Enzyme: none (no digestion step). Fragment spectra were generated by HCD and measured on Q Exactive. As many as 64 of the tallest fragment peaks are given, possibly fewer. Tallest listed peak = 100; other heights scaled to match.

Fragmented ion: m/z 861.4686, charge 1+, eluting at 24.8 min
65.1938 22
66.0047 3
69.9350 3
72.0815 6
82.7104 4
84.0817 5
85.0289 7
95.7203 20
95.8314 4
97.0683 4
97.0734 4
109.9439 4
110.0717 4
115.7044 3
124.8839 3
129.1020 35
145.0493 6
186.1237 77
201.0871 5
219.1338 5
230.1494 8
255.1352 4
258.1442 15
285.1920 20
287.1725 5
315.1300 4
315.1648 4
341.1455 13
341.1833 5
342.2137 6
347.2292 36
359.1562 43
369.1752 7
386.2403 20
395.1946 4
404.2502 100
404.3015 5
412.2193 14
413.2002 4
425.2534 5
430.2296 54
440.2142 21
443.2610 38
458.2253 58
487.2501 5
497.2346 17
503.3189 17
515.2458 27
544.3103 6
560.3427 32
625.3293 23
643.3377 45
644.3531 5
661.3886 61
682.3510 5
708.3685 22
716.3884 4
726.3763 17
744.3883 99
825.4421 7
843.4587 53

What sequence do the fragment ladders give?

The 1+ precursor at m/z 861.4686 corresponds to a neutral mass of 860.461 Da.

Beginning at water plus a proton (19.018), read the y ions from the C-terminus:
y2 219.1338: +200.1160 = a gap that may be L/I + S, or T + V (this step gives no order)
y3 347.2292: +128.0954 = K
y4 404.2502: +57.0210 = G
y5 503.3189: +99.0687 = V
y6 560.3427: +57.0238 = G
y7 661.3886: +101.0459 = T
Taking the last y ion from MH+ leaves 200.08 = a gap that may be A + E, or C + P (this step gives no order)

From the N-terminus, the b series, with one proton (1.007) as its origin:
b2 201.0871: +200.0798 = a gap that may be A + E, or C + P (this step gives no order)
b4 359.1562: +158.0691 = a gap that may be A + S, or G + T (this step gives no order)
b5 458.2253: +99.0691 = V
b6 515.2458: +57.0205 = G
b7 643.3377: +128.0919 = K
b8 744.3883: +101.0506 = T
Gap between the last b ion and the whole peptide (MH+, less water): 99.07 = V

These singly charged ions give only part of the sequence: <gap 200.0798>TGVGKTV.

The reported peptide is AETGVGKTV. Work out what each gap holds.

200.0798: AE, 200.080 by calculation
Peptide mass: 860.460 Da (calculated).

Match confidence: very strong, 99%
Peaks accounted for: y2 at 219.1338; y3 at 347.2292; y4 at 404.2502; y5 at 503.3189; y6 at 560.3427; y7 at 661.3886; b2 at 201.0871; b4 at 359.1562; b5 at 458.2253; b6 at 515.2458; b7 at 643.3377; b8 at 744.3883; y4-H2O at 386.2403; b4-H2O at 341.1455; b5-H2O at 440.2142; b6-H2O at 497.2346; b7-H2O at 625.3293; b8-H2O at 726.3763; a5 at 430.2296; a6 at 487.2501; parent-H2O at 843.4587; int GK at 186.1237; int KT at 230.1494; int TGV at 258.1442; int VGK at 285.1920; int GKT at 287.1725; int TGVG at 315.1648; int GVGK at 342.2137; V immonium at 72.0815; K-NH3 immonium at 84.0817